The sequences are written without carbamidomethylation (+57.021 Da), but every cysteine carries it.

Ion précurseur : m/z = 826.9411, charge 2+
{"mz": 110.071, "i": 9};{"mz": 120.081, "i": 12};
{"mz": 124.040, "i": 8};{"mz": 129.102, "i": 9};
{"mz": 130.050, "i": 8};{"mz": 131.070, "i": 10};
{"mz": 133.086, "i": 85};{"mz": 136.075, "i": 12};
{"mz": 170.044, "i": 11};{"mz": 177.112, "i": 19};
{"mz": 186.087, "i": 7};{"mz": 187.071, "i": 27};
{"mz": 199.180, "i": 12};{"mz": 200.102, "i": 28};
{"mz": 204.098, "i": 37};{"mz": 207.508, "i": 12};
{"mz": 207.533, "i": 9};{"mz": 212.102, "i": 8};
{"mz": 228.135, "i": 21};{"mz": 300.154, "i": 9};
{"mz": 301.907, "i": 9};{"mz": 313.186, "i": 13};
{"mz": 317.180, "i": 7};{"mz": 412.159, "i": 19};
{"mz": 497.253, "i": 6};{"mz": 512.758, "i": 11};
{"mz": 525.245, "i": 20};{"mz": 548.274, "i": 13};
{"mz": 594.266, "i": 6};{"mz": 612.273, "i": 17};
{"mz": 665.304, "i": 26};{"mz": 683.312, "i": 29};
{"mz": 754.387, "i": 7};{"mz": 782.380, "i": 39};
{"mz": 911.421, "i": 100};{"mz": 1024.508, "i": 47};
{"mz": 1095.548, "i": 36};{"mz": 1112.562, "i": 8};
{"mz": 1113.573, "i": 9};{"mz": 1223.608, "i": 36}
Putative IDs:
* [-17.0265]-QYHLSAVEIAQIINA - 99%
Modifications: cyclisation to pyroglutamate on the N-terminus
Chemical formula: C75H117N19O23
Intensity explained: 71%
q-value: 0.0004
Observed mass: 1651.868 Da
Residues the ladder does not order: Q1-H3, N14-A15
Identified fragments:
Imm-H	110.07
Imm-Y	136.08
y2-H2O	186.09
y2-NH3	187.07
int AQ	200.10
y2	204.10
int IN	228.14
y3-NH3	300.15
int IAQ	313.19
y3	317.18
b3	412.16
b9^2	512.76
b4	525.25
b10^2	548.27
b5-H2O	594.27
b5	612.27
b6-H2O	665.30
b6	683.31
a7	754.39
b7	782.38
b8	911.42
b9	1024.51
b10	1095.55
b11	1223.61

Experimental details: Proteolysis was carried out with trypsin. Acquired on Q Exactive with HCD.